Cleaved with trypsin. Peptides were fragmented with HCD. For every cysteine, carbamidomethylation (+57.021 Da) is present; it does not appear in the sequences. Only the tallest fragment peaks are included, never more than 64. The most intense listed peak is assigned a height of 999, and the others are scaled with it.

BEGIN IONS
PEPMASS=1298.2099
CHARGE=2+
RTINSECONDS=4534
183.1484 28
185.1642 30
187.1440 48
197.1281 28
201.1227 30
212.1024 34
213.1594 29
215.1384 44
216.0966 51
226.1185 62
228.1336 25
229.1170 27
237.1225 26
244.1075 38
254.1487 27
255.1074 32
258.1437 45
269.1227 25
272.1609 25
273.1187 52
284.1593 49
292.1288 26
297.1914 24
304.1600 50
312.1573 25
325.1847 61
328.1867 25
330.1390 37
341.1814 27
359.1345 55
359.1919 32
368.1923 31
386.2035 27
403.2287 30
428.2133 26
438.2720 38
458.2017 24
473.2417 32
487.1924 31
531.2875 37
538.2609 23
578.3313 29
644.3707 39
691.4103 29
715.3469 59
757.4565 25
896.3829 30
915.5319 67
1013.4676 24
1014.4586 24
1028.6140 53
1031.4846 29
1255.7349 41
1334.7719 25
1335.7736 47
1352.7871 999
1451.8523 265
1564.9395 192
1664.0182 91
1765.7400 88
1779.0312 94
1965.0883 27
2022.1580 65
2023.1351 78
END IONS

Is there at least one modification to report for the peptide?
No modifications to list.

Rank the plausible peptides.
STLGSQGWDVIVPGAVLGTLLQVER
Conf.: confident

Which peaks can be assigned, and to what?
304.1600 = y2, 403.2287 = y3, 531.2875 = y4, 644.3707 = y5, 757.4565 = y6, 915.5319 = y8, 1028.6140 = y9, 1255.7349 = y12, 1352.7871 = y13, 1451.8523 = y14, 1564.9395 = y15, 1664.0182 = y16, 1779.0312 = y17, 359.1919 = b4, 1031.4846 = b10, 386.2035 = y3-NH3, 1334.7719 = y13-H2O, 1335.7736 = y13-NH3, 284.1593 = b3-H2O, 341.1814 = b4-H2O, 428.2133 = b5-H2O, 1013.4676 = b10-H2O, 1014.4586 = b10-NH3, 185.1642 = internal VI-CO, 187.1440 = internal TL-CO, 197.1281 = internal VP, 201.1227 = internal VE-CO, 213.1594 = internal VI, 215.1384 = internal TL, 216.0966 = internal SQ, 226.1185 = internal PGA, 228.1336 = internal QV, 229.1170 = internal VE, 244.1075 = internal GW, 254.1487 = internal VPG, 255.1074 = internal GSQ-H2O, 258.1437 = internal LGS, 272.1609 = internal TLG, 273.1187 = internal GSQ, 325.1847 = internal VPGA, 328.1867 = internal DVI, 330.1390 = internal GSQG, 359.1345 = internal GWD, 438.2720 = internal PGAVL, 458.2017 = internal GWDV, 487.1924 = internal QGWD

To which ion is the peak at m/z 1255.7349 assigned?
The m/z 1255.7349 peak is y12, meaning the last 12 residues (GAVLGTLLQVER), charge 1+.

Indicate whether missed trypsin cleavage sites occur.
None were missed.

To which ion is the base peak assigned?
m/z 1352.7871, ion y13, the last 13 residues (PGAVLGTLLQVER), charge 1+.